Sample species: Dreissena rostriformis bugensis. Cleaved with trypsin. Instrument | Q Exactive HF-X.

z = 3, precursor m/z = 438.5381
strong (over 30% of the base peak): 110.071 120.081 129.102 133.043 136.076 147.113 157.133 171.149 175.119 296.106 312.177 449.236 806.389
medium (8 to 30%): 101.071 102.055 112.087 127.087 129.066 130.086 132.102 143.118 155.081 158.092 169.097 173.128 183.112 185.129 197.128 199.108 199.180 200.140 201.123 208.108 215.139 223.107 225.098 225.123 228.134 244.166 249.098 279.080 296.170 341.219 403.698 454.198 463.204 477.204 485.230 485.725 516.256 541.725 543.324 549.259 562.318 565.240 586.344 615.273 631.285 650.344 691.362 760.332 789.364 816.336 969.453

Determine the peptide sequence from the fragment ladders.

Precursor (3+) at m/z 438.5381: neutral mass 1312.592 Da.

Stepping through the y ions from the C-terminus, beginning from water plus a proton (19.018):
y1 175.119: +156.101 = R
y2 312.177: +137.058 = H
y3 449.236: +137.059 = H
y4 562.318: +113.082 = L/I
y5 691.362: +129.044 = E
y6 806.389: +115.027 = D
y7 969.453: +163.064 = Y
The last y ion falls 344.15 short of MH+, which corresponds to a gap, left open

What the steps support is [344.15 Da]YDELHHR; they leave the rest open. Mass does not tell L from I, so L stands for either.

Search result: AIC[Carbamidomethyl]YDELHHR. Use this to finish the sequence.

344.15: AIC[Carbamidomethyl], 344.152 by calculation
The peptide's calculated mass is 1312.598 Da.

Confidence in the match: 0.99
What each peak is:
157.133 → a2+
110.071 → imm H
175.119 → y1+
136.076 → imm Y
806.389 → y6+
312.177 → y2+
133.043 → imm C(cam)
449.236 → y3+
562.318 → y4+
102.055 → imm E
691.362 → y5+
565.240 → y8++
485.230 → y7++
969.453 → y7+
185.129 → b2+
403.698 → y6++
112.087 → imm R-NH3
225.123 → y3++
789.364 → y6-NH3+
158.092 → y1-NH3+